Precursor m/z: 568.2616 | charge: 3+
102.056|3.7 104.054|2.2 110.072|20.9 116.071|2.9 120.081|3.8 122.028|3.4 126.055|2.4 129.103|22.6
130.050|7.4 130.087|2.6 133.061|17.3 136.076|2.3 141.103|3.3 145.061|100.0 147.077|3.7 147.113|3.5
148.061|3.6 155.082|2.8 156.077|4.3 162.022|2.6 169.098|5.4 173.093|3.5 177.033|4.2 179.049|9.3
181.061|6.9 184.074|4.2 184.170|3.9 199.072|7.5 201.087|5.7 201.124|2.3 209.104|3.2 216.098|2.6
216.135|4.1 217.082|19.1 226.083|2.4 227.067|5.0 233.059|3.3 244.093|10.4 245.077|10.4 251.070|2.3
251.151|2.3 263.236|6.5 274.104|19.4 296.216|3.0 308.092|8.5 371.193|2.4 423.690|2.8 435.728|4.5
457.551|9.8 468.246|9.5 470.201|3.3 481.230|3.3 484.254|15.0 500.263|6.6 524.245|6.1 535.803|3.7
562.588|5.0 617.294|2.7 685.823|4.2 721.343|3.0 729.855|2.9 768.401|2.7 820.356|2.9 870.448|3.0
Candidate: DESKKTANDMIHAEN
Estimated confidence: 90%
Mods: none
Monoisotopic mass: 1701.7628 Da
Intensity explained: 24%
Cleavages seen: 5 of 14
From protein: Moesin (Msn, P26041)
Protein positions: 534-548
Species: Mus musculus
Fragment matches: y1 at 133.061; y4 at 470.201; y13^2 at 729.855; b2 at 245.077; b11^2 at 617.294; b12^2 at 685.823; b13^2 at 721.343; y2-18 at 244.093; b2-18 at 227.067; a2 at 217.082; p-17^3 at 562.588; immonium E at 102.056; immonium M at 104.054; immonium H at 110.072

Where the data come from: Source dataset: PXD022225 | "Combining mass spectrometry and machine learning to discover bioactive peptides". Organism(s): Mus musculus. The sample: material: liver; strain: C57BL/KS; genotype: Lepr db/+; health: lean control; time: age 15 weeks. Sample preparation did not include digestion with a protease. Tandem mass spectra were obtained by HCD.